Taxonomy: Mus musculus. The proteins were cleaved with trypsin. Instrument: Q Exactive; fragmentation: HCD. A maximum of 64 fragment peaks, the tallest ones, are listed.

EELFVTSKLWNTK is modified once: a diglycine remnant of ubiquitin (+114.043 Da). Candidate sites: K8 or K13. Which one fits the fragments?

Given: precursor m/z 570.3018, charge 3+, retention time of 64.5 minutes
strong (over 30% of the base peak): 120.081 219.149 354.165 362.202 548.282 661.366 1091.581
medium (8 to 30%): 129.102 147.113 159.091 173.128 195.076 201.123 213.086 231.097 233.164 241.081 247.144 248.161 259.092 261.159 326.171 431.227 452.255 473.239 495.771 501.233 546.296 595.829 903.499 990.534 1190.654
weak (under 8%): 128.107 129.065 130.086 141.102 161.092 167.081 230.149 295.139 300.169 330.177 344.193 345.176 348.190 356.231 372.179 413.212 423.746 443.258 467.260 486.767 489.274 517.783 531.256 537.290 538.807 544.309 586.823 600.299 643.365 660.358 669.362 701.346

The answer is K8, corresponding to EELFVTSK(gg)LWNTK. ion(s): y2 at 248.161, y4 at 548.282 and y5 at 661.366 | fits: K8 | does not fit: K13.

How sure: 99%
Labelled peaks:
120.08 imm(F)
129.10 y1-H2O
130.09 y1-NH3
147.11 y1
159.09 imm(W)
173.13 int. VT-CO
201.12 int. VT
219.15 int. FV-CO
230.15 y2-H2O
231.10 a2
233.16 int. LF-CO
241.08 b2-H2O
247.14 int. FV
248.16 y2
259.09 b2
261.16 int. LF
300.17 int. LW
330.18 int. SK(gg)
344.19 y3-H2O
345.18 y3-NH3
348.19 int. FVT
354.17 b3-H2O
356.23 int. K(gg)L
362.20 y3
372.18 b3
413.21 int. TSK(gg)-H2O
431.23 int. TSK(gg)
443.26 int. SK(gg)L
452.26 y6^2+
486.77 y7-H2O^2+
495.77 y7^2+
501.23 b4-H2O
531.26 y4-NH3
537.29 y8-H2O^2+
544.31 int. TSK(gg)L
546.30 y8^2+
548.28 y4
586.82 y9-H2O^2+
595.83 y9^2+
600.30 b5-H2O
660.36 y10-H2O^2+
661.37 y5
669.36 y10^2+
701.35 b6-H2O
903.50 y6
990.53 y7
1091.58 y8
1190.65 y9